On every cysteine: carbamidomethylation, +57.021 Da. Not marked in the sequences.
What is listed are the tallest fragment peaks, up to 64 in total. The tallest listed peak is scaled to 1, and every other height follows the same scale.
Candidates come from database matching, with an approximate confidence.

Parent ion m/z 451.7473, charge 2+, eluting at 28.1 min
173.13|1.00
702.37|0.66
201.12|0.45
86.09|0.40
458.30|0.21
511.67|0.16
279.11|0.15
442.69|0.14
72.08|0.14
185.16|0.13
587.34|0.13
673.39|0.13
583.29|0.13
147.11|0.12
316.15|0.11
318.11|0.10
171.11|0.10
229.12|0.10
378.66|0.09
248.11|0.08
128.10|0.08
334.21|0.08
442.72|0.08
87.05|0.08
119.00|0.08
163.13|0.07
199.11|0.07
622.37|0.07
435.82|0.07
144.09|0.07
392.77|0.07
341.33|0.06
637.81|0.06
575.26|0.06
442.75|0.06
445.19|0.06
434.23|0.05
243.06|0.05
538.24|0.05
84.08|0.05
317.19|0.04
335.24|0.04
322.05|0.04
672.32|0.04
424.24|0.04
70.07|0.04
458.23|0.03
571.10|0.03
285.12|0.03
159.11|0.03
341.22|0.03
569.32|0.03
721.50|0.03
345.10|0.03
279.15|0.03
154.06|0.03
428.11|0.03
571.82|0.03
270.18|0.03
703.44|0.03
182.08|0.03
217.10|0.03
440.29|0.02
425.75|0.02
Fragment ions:
m/z 147.11: y1
m/z 458.30: y4
m/z 587.34: y5
m/z 702.37: y6
m/z 201.12: b2
m/z 316.15: b3
m/z 445.19: b4
m/z 440.29: y4-H2O
m/z 569.32: y5-H2O
m/z 173.13: a2
m/z 199.11: int PT
m/z 70.07: immonium P
m/z 84.08: immonium K-NH3
m/z 86.09: immonium L/I
Best match: SIDEPTLK (prob. 90%)
PTMs: none
Chemical formula: C39H67N9O15
Precursor error: +4.9 ppm
Backbone bonds with an ion: 4 of 7
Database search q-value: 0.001
Measured neutral mass: 901.480 Da
Order not shown by the fragments: S1-I2, P5-L7

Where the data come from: The sample originates from Morus alba. Conditions of this sample: material: suspension culture cells; extract: total protein, phenol extraction, tryptic digest. The peptides come from proteins digested with trypsin. Note that the data were acquired on 6550 iFunnel Q-TOF LC/MS with CID fragmentation.